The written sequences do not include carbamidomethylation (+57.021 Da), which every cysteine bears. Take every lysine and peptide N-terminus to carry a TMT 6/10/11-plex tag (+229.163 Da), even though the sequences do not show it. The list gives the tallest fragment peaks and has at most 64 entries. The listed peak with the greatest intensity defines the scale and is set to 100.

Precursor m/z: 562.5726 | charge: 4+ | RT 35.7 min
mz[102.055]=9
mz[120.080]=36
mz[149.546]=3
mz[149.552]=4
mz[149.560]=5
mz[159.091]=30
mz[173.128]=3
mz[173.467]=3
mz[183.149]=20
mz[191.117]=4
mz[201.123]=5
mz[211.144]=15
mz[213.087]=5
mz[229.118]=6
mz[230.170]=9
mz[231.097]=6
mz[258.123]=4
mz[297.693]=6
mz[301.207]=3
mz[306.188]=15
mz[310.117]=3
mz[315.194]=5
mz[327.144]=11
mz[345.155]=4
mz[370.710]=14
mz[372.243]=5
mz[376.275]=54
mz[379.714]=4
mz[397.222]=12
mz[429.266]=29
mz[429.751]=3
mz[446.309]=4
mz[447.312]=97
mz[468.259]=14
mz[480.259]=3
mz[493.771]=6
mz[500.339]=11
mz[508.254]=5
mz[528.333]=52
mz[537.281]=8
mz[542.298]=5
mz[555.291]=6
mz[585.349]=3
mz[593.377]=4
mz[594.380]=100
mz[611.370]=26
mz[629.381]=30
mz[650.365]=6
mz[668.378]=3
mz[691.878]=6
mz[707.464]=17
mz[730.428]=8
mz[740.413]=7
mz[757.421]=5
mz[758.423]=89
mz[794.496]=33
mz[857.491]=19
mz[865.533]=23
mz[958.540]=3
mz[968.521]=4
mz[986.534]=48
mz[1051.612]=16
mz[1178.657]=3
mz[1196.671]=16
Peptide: AAGVTEVEPIWASLFAK (99%)
PTMs: only the fixed ones; Elemental formula: C100[13C]8H169N21[15N]2O28; Precursor mass error: -4.6 ppm; Backbone bonds with an ion: 15 of 16; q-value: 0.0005; Protein: Large ribosomal subunit protein P1 (CTHT_0063710, G0SEG9); Taxon: Chaetomium thermophilum; Neutral mass: 2246.261 Da; Stretches of unproven order: P9-I10
Marked peaks:
  102.055 immonium E
  120.080 immonium F
  159.091 immonium W
  173.128 internal-VT-CO
  183.149 internal-PI-CO
  201.123 internal-VT
  211.144 internal-PI
  213.087 internal-TE-H2O
  229.118 internal-EV
  230.170 cleaved tag
  231.097 internal-TE
  258.123 internal-WA
  297.693 y3^2
  301.207 b1
  327.144 internal-WAS-H2O
  345.155 internal-WAS
  372.243 b2
  376.275 y1
  397.222 internal-PIW
  429.266 b3
  447.312 y2
  468.259 internal-PIWA
  500.339 a4
  528.333 b4
  555.291 internal-PIWAS
  594.380 y3
  611.370 b5-H2O
  629.381 b5
  668.378 internal-PIWASL
  707.464 y4
  730.428 a6
  740.413 b6-H2O
  758.423 b6
  794.496 y5
  857.491 b7
  865.533 y6
  958.540 a8
  968.521 b8-H2O
  986.534 b8
  1051.612 y7
  1178.657 b10-H2O
  1196.671 b10

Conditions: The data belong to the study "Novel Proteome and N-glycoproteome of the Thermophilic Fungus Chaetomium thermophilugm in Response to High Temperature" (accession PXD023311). This sample is of Thermochaetoides thermophila origin. Conditions of this sample: strain: CGMCC 3.17990; material: mycelium; medium: CCM medium; time: 3 days growth; temperature: 30, 50 and 55 °C mixed in one TMT set; fraction: 16. Digest: trypsin. MS2 spectra: HCD, acquired on Q Exactive Plus.